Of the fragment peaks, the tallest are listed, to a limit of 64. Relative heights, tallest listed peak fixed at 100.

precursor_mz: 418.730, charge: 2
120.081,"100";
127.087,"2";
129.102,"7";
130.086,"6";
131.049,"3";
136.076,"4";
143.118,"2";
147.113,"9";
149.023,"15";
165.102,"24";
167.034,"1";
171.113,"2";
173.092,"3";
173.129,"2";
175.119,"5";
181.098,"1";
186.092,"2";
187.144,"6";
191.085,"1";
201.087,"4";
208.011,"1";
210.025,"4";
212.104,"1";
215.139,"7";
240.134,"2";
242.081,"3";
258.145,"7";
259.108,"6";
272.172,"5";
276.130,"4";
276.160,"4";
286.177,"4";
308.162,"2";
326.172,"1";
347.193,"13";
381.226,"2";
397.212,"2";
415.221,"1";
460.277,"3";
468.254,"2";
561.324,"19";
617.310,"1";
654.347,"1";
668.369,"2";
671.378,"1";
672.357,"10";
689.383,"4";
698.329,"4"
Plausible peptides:
  FQTLAEK - 0.99
Molecular formula: C38H61N9O12
Explained intensity: 67%
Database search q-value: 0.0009
Precursor neutral mass: 835.445 Da
Stretches of unproven order: A5-E6
Peaks accounted for: y1 at 147.11; y3 at 347.19; y4 at 460.28; y5 at 561.32; y6 at 689.38; y1-H2O at 129.10; y1-NH3 at 130.09; y2-H2O at 258.15; y6-H2O at 671.38; y6-NH3 at 672.36; b2-NH3 at 259.11; int. AE-CO at 173.09; int. TL-CO at 187.14; int. AE at 201.09; int. TL at 215.14; int. TLA at 286.18; int. TLAE at 415.22; imm(F) at 120.08

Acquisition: Source species: Synechococcus elongatus PCC 7942 = FACHB-805. The peptides come from proteins digested with trypsin. Note that the instrument was Q Exactive. These are deconvoluted peaks, so an ion of higher charge, the precursor included, can appear at its 1+ m/z.